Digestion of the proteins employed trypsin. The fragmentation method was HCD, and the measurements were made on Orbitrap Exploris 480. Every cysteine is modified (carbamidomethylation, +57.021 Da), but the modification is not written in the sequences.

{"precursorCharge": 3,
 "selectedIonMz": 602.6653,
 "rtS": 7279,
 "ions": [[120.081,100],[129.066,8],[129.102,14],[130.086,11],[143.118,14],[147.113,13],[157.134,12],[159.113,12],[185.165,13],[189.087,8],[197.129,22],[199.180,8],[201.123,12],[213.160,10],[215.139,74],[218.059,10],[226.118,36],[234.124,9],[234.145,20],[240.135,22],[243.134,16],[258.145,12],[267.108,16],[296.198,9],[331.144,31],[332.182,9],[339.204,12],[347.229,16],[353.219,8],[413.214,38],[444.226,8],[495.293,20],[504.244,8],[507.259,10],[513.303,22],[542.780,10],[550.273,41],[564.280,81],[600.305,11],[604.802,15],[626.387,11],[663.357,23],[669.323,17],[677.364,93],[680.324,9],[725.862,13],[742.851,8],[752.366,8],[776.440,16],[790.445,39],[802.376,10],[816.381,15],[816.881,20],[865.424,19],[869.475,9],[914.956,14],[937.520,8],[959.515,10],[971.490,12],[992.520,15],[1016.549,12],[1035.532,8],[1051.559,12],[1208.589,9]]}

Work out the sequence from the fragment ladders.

The neutral mass of the precursor (m/z 602.6653, 3+) is 1804.974 Da.

The y ladder begins at 19.018 (water plus a proton) and is read from the C-terminus:
y1 147.113: +128.095 = K
y2 234.145: +87.032 = S
y3 347.229: +113.084 = L/I
y4 507.259: +160.030 = C(+57.02)
y5 564.280: +57.021 = G
y6 677.364: +113.084 = L/I
y7 790.445: +113.081 = L/I
y8 937.520: +147.075 = F
y9 1051.559: +114.039 = N
Taking the last y ion from MH+ leaves 754.42 = unidentified residues

Series: b; read from: N-terminus; start: a proton (1.007):
b ion 513.303: +512.296 = unidentified residues
b ion 626.387: +113.084 = L/I
b ion 869.475: +243.088 = perhaps D + Q, or E + N, or G + W (order unknown)
b ion 1016.549: +147.074 = F

From b 626.387, y 1051.559 and the neutral mass: 129.04 = E

Putting the steps together: [512.296]LENFLLGCLSK. This is not a full sequence. I and L are not distinguished.

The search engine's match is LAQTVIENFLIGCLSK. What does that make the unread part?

LAQTV weighs 512.296, for the gap of 512.296.
Its calculated mass is 1804.976 Da, and the precursor gives 1804.974.

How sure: 99%
Peak identities: 147.113 = y1 +K; 234.145 = y2 +S; 347.229 = y3 +L; 507.259 = y4 +C; 564.280 = y5 +G; 677.364 = y6 +I; 790.445 = y7 +L; 937.520 = y8 +F; 1051.559 = y9 +N; 513.303 = b5; 626.387 = b6 +I; 869.475 = b8 +EN; 1016.549 = b9 +F; 129.102 = y1-H2O; 130.086 = y1-NH3; 495.293 = b5-H2O; 157.134 = a2; 331.144 = int(IGC); 444.226 = int(LIGC); 504.244 = int(IENF); 120.081 = imm. F